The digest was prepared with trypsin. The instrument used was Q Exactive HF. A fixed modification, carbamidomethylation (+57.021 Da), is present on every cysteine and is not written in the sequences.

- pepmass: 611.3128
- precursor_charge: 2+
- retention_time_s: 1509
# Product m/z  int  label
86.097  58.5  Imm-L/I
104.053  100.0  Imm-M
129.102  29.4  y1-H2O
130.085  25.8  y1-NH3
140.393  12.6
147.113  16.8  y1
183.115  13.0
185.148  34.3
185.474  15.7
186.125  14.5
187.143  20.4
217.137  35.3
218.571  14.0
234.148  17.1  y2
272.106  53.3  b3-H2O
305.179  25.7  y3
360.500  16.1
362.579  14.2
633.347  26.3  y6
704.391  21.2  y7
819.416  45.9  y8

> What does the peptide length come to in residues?
It has 12 residues.

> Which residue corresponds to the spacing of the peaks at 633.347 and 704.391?
The distance between the peaks is 71.044, which fits the residue mass of alanine (A), 71.037.

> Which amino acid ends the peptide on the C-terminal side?
K (lysine).

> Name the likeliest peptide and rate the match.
{"GTMLDASQIASK": "firm, 99%"}

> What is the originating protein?
Immunoglobulin A1 protease (iga, Q97QP7, Streptococcus pneumoniae), residues 1114 to 1125.

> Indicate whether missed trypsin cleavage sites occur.
No missed sites.

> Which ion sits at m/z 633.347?
The peak at m/z 633.347 belongs to y6, i.e. the last 6 residues (SQIASK), charge 1+.